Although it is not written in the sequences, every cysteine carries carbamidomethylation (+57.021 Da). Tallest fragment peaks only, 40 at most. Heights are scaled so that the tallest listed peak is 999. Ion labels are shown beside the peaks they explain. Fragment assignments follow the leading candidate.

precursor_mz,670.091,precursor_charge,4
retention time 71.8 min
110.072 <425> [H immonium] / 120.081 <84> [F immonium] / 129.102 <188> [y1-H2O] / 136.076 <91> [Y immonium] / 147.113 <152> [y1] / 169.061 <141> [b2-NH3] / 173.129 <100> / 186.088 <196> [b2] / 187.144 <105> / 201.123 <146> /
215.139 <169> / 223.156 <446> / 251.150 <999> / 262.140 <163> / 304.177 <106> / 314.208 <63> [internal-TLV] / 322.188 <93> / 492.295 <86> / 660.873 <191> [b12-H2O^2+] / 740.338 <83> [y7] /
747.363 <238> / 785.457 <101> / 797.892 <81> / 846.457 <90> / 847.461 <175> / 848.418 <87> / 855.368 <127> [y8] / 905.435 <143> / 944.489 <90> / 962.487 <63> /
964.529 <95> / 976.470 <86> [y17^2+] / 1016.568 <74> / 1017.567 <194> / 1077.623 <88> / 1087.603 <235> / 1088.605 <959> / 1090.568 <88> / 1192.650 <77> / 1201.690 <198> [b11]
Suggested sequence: GQTLVVQFTVKHEQNIDCGGGYVK (confidence 90%)
PTMs: only the fixed ones
Chemical formula: C117H185N33O37S
Matched intensity: 28%
Bonds covered: 6 of 23
Source protein: Calreticulin (Calr, P14211)
Residues: 88-111
Taxon: Mus musculus
Precursor neutral mass: 2676.335 Da
Looks chimeric with: HLAGLGLTEAIDK, charge 2, m/z 669.37; its peaks: b2 = 251.150 | y2 = 262.140 | b3 = 322.188 | b5 = 492.295 | y8 = 846.457 | y10 = 1016.568 | y11 = 1087.603

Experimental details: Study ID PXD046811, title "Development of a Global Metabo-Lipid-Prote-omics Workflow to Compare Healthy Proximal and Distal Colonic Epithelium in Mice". Source organism: Mus musculus. The sample: genotype: wild type; health: healthy. Protease: trypsin. Mass spectrometer: Q Exactive HF-X. Fragmentation method: HCD.